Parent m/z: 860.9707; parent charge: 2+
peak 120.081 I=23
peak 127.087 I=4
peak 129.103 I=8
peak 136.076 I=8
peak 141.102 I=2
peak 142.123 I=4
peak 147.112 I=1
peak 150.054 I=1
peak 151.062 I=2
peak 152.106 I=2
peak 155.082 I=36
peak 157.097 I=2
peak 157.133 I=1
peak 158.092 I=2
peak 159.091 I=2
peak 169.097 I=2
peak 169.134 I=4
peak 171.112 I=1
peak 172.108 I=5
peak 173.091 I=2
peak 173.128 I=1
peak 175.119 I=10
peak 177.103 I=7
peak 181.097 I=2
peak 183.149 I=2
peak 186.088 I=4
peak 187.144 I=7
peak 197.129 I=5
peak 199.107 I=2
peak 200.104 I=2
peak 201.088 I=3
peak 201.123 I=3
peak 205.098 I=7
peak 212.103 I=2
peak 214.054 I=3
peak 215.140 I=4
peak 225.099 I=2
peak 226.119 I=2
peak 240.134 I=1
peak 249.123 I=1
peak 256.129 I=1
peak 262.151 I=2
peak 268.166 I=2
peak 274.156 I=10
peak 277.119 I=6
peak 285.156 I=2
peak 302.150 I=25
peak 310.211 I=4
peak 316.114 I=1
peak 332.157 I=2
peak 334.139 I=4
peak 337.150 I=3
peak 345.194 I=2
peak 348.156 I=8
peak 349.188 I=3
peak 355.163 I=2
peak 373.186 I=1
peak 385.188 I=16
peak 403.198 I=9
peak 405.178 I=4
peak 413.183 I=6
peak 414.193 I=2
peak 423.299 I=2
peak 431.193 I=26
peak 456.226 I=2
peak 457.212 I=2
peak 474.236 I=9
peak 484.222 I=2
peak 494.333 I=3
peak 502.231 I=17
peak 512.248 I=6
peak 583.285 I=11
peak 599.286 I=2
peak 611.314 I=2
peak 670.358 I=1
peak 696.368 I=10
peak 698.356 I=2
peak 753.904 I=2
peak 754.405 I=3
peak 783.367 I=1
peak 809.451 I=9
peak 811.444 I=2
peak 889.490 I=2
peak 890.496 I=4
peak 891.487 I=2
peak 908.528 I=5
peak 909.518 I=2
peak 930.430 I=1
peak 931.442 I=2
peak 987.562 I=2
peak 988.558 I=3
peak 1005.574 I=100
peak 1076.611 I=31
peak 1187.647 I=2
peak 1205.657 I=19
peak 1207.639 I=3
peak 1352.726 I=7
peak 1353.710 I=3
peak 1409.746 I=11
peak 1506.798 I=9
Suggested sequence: LTPGFEAPVLLAYSSR [near certain, 99%]
Mods: none; Molecular formula: C80H125N19O23; Theoretical neutral mass: 1719.9196 Da; Error: +4.2 ppm; Bonds covered: 13 of 15; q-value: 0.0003; Source protein: Glutamine synthetase (glnA, A0A0K2G9R8); Residues: 321-336; Neutral mass: 1719.927 Da
Annotated peaks:
ion	m/z
imm. F	120.081
PG-CO internal	127.087
imm. Y	136.076
AP-CO internal	141.102
PG internal	155.082
y1-NH3	158.092
AP internal	169.097
TP-CO internal	171.112
EA-CO internal	173.091
y1	175.119
GF-CO internal	177.103
TP-H2O internal	181.097
a2	187.144
b2-H2O	197.129
TP internal	199.107
EA internal	201.088
GF internal	205.098
b2	215.140
FE-CO internal	249.123
TPG internal	256.129
y2	262.151
APV internal	268.166
FE internal	277.119
PGF internal	302.150
PVL internal	310.211
y3-NH3	332.157
GFE internal	334.139
FEA internal	348.156
TPGF internal	403.198
GFEA internal	405.178
PVLL internal	423.299
PGFE internal	431.193
PVLLA internal	494.333
PGFEA internal	502.231
y4	512.248
y5	583.285
PGFEAP internal	599.286
y6	696.368
b7-H2O	698.356
y14^2	753.904
y14^2 M+1	754.405
y7	809.451
y8	908.528
y9-H2O	987.562
y9-NH3	988.558
y9	1005.574
y10	1076.611
y11-H2O	1187.647
y11	1205.657
y12	1352.726
y13	1409.746
y14	1506.798

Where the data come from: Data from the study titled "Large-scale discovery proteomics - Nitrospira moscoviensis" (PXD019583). Sample source (organism): Nitrospira moscoviensis. Recorded for this sample: strain: M-1; genome: NZ_CP011801.1; material: cells; medium: NOB mineral salts medium with nitrite; setting: membrane bioreactor, steady state; extract: membrane protein fraction (DDM solubilised). The protease here was trypsin. The mass spectrometer used for acquisition was Q Exactive.